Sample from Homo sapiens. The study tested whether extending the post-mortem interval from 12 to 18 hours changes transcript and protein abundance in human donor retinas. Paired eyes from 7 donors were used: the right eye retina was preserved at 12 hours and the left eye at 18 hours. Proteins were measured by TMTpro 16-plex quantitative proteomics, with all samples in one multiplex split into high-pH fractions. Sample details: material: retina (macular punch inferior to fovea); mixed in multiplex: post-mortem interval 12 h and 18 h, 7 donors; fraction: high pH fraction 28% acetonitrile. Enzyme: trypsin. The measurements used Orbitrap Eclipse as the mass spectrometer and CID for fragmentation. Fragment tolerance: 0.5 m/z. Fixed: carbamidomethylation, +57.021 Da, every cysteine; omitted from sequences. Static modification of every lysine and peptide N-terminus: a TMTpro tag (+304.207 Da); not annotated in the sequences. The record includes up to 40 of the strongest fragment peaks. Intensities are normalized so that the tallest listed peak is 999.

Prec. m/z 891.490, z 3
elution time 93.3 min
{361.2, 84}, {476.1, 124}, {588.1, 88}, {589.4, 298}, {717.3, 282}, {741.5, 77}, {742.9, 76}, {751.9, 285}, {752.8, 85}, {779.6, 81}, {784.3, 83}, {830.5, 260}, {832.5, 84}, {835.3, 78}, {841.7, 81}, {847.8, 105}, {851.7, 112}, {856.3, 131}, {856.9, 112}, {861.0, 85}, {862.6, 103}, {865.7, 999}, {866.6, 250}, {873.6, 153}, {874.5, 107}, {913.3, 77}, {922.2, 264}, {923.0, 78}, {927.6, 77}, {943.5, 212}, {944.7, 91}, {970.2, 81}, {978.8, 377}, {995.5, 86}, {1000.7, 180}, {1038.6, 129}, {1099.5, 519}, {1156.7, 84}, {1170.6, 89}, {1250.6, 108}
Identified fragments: 361.2 is y3 | 476.1 is y4 | 589.4 is y5 | 717.3 is y6 | 830.5 is y7 | 943.5 is y8 | 1170.6 is y10 | 1000.7 is b6 | 751.9 is b11 2+ | 865.7 is b13 2+ | 922.2 is b14 2+ | 978.8 is b15 2+ | 1099.5 is b17 2+ | 1156.7 is b18 2+ | 1038.6 is y9-H2O | 742.9 is b11-H2O 2+ | 944.7 is y8 isotope
Ranking:
1. NQILNLTTDNANILLQIDN[Deamidated]AR: 85%
PTMs: deamidation on N19 | Monoisotopic mass: 2671.4465 Da | Matched intensity: 65% | Bond coverage: 8 of 20 | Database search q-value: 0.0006 | Organism: Homo sapiens